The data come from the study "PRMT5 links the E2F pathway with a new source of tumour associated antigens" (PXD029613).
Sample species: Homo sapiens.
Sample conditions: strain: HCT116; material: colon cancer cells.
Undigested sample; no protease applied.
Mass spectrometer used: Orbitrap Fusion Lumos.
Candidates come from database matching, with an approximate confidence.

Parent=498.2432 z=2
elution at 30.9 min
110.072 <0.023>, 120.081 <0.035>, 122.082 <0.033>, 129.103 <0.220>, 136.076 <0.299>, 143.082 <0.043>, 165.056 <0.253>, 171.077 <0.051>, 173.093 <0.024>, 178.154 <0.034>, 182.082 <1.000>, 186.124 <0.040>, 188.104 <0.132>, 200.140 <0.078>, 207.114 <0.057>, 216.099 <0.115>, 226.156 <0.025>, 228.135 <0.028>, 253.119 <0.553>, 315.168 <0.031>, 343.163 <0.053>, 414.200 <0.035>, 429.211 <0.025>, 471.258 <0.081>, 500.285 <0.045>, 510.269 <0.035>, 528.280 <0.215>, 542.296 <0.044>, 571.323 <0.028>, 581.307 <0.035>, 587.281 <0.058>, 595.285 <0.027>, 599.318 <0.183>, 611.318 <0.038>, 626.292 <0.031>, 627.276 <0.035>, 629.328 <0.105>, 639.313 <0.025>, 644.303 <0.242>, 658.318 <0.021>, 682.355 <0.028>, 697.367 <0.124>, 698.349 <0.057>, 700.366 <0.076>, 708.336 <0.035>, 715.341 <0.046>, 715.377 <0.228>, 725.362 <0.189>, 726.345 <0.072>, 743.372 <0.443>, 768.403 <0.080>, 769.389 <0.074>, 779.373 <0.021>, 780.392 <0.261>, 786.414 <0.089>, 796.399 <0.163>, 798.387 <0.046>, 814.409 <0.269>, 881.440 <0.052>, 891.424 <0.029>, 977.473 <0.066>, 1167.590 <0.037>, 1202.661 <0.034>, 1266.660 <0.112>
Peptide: NTGKGEGVAY, 99%
PTMs: none; Precursor error: -0.1 ppm; Explained intensity: 62%; Bond coverage: 6 of 9; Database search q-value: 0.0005; Neutral mass: 994.472 Da; Order taken from the database: G3-E6
Marked peaks:
110.072 <0.023> [none], 120.081 <0.035> [none], 122.082 <0.033> [none], 129.103 <0.220> [none], 136.076 <0.299> [Y immonium], 143.082 <0.043> [none], 165.056 <0.253> [none], 171.077 <0.051> [none], 173.093 <0.024> [none], 178.154 <0.034> [none], 182.082 <1.000> [y1+], 186.124 <0.040> [int(GK)], 188.104 <0.132> [a2+], 200.140 <0.078> [none], 207.114 <0.057> [none], 216.099 <0.115> [b2+], 226.156 <0.025> [none], 228.135 <0.028> [int(GVA)], 253.119 <0.553> [y2+], 315.168 <0.031> [int(KGE)], 343.163 <0.053> [int(GEGV)], 414.200 <0.035> [none], 429.211 <0.025> [none], 471.258 <0.081> [none], 500.285 <0.045> [none], 510.269 <0.035> [none], 528.280 <0.215> [none], 542.296 <0.044> [none], 571.323 <0.028> [none], 581.307 <0.035> [none], 587.281 <0.058> [b6+], 595.285 <0.027> [none], 599.318 <0.183> [none], 611.318 <0.038> [none], 626.292 <0.031> [b7-H2O+], 627.276 <0.035> [b7-NH3+], 629.328 <0.105> [none], 639.313 <0.025> [none], 644.303 <0.242> [b7+], 658.318 <0.021> [none], 682.355 <0.028> [none], 697.367 <0.124> [none], 698.349 <0.057> [none], 700.366 <0.076> [none], 708.336 <0.035> [none], 715.341 <0.046> [none], 715.377 <0.228> [a8+], 725.362 <0.189> [b8-H2O+], 726.345 <0.072> [b8-NH3+], 743.372 <0.443> [b8+], 768.403 <0.080> [none], 769.389 <0.074> [none], 779.373 <0.021> [none], 780.392 <0.261> [y8+], 786.414 <0.089> [a9+], 796.399 <0.163> [b9-H2O+], 798.387 <0.046> [none], 814.409 <0.269> [b9+], 881.440 <0.052> [y9+], 891.424 <0.029> [none], 977.473 <0.066> [none], 1167.590 <0.037> [none], 1202.661 <0.034> [none], 1266.660 <0.112> [none]